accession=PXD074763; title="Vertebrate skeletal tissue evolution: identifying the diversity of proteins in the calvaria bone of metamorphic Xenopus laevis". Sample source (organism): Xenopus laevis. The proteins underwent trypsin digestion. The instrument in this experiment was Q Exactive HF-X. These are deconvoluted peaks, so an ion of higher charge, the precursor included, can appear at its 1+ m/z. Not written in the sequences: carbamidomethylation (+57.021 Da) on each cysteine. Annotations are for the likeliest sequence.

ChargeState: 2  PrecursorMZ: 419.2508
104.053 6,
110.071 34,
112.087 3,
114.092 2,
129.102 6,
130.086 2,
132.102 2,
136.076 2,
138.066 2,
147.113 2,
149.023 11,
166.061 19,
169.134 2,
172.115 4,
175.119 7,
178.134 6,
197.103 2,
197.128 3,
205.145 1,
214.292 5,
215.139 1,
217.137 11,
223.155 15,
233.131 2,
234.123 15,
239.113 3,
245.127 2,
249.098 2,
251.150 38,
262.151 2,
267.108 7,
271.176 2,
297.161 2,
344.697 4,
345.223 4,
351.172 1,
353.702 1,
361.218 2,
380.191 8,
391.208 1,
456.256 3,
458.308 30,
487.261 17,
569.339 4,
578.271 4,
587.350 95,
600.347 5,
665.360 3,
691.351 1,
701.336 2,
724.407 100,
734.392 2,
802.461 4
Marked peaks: 175.119 (y1 +R); 458.308 (y4 +VAL); 587.350 (y5 +E); 724.407 (y6 +H); 251.150 (b2 +IH); 380.191 (b3 +E); 271.176 (y2-NH3); 569.339 (y5-H2O); 353.702 (y6-H2O++); 223.155 (a2); 239.113 (internal-HE-CO); 249.098 (internal-HE-H2O); 267.108 (internal-HE); 110.071 (immonium H); 112.087 (immonium R-NH3)
Top candidate: IHEVALR, probability 0.80 / HIIEGLR, probability 0.10